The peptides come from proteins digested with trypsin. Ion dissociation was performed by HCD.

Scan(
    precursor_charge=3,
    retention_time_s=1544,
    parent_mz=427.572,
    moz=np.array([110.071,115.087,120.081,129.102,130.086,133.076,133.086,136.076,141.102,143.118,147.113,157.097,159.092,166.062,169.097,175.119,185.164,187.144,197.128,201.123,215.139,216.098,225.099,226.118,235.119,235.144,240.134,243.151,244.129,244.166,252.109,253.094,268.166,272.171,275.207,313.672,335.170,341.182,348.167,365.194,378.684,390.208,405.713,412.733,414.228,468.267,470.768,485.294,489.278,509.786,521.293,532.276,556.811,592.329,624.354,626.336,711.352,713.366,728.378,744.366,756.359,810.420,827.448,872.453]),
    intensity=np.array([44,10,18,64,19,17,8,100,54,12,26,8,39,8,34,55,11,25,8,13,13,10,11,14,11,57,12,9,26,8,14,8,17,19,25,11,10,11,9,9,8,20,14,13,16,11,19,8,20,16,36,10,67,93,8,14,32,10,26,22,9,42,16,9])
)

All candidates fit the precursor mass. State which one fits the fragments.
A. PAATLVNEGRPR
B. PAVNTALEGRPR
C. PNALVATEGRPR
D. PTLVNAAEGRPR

Choice A (PAATLVNEGRPR). Matched fragment ions of the b and y series: 14 for A, 8 for B, 5 for C and 5 for D.

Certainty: good
Assigned peaks:
141.102	a2+
169.097	b2+
175.119	y1+
187.144	int(TL-CO)
197.128	int(TL-H2O)
215.139	int(TL)
226.118	int(AAT-H2O)
240.134	b3+
243.151	y4++
244.129	int(AAT)
272.171	y2+
341.182	b4+
405.713	y7-NH3++
414.228	y7++
468.267	y4-NH3+
470.768	y8++
485.294	y4+
521.293	y9++
556.811	y10++
592.329	y11++
711.352	y6-NH3+
728.378	y6+
810.420	y7-NH3+
827.448	y7+